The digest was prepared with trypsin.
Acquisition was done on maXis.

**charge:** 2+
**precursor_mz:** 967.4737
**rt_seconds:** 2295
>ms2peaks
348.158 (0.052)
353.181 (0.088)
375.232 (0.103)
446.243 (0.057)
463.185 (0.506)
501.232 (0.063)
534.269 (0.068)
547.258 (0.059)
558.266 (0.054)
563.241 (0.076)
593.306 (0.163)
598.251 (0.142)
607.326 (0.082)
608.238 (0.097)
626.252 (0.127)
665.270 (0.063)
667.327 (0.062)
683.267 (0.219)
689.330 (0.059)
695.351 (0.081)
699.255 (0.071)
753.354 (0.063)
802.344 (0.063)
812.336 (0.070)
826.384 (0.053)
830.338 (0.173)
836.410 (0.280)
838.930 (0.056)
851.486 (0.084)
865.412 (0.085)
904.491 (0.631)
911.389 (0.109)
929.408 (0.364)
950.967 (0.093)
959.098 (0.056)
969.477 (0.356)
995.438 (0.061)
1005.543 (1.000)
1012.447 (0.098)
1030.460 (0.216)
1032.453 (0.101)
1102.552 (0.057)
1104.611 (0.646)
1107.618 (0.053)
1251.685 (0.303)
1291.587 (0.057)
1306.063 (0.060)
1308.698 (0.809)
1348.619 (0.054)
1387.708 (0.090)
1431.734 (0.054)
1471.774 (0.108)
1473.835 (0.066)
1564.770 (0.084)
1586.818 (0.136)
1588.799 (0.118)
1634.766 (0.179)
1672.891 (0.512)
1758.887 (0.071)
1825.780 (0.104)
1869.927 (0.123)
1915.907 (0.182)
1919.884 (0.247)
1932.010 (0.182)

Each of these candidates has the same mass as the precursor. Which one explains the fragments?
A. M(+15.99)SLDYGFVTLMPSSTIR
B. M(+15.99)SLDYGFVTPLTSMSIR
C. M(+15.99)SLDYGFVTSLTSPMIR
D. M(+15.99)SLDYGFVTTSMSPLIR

Selected: B, M(+15.99)SLDYGFVTPLTSMSIR. b and y ions matched: 14 for A, 16 for B, 14 for C and 14 for D.

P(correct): 0.99
Fragment matches:
b3: 348.158
y3: 375.232
b4: 463.185
y5: 593.306
a5: 598.251
b5-H2O: 608.238
b5: 626.252
b6-H2O: 665.270
b6: 683.267
a7: 802.344
b7-H2O: 812.336
b7: 830.338
b8-CH4SO: 865.412
y8: 904.491
b8-H2O: 911.389
b8: 929.408
y9: 1005.543
b9-H2O: 1012.447
b9: 1030.460
y10: 1104.611
y11: 1251.685
y12: 1308.698
y13: 1471.774
y14: 1586.818